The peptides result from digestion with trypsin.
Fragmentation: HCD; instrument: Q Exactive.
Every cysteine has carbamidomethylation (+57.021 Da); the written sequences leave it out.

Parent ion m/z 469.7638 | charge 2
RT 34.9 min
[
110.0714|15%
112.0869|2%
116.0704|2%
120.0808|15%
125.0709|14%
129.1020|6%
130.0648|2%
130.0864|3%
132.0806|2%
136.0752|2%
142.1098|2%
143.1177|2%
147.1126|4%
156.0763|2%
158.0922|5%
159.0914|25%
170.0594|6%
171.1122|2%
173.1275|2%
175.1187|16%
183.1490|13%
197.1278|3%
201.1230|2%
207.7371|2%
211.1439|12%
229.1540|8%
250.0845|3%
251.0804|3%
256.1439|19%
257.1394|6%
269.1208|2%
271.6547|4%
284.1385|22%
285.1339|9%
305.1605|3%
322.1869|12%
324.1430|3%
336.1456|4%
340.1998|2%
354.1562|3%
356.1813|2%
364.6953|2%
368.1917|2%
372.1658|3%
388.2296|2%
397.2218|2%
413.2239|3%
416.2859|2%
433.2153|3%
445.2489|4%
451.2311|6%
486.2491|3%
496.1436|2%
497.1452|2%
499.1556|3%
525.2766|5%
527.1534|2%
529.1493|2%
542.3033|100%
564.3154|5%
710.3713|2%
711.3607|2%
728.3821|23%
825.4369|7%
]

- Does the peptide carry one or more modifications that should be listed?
  Nope.

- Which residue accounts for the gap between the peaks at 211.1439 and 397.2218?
  Between the peaks lies a gap of 186.0779, matching tryptophan (W), for which the residue mass is 186.0793.

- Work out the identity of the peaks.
  y1 +R 175.1187, y3 +NV 388.2296, y4 +G 445.2489, y5 +P 542.3033, y5^2+ 271.6547, y6 +W 728.3821, y6^2+ 364.6953, y7 +P 825.4369, y7^2+ 413.2239, b2 +LP 211.1439, b3 +W 397.2218, y1-17 158.0922, y5-17 525.2766, y6-17 711.3607, y6-17^2+ 356.1813, a2 183.1490, int PW-28 256.1439, int PW 284.1385, int PGNV 368.1917, Imm-R-17 112.0869, Imm-W 159.0914

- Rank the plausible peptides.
  LPWPGNVR (confident)

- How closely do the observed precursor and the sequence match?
  The m/z should be 469.7640 in theory, so the error is -0.4 ppm.

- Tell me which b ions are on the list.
  b2 and b3.

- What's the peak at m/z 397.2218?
  The peak at m/z 397.2218 is b3: the first 3 residues (LPW), charge 1+.

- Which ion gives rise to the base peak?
  The ion y5 gives the peak at m/z 542.3033; it corresponds to the last 5 residues (PGNVR), charge 1+.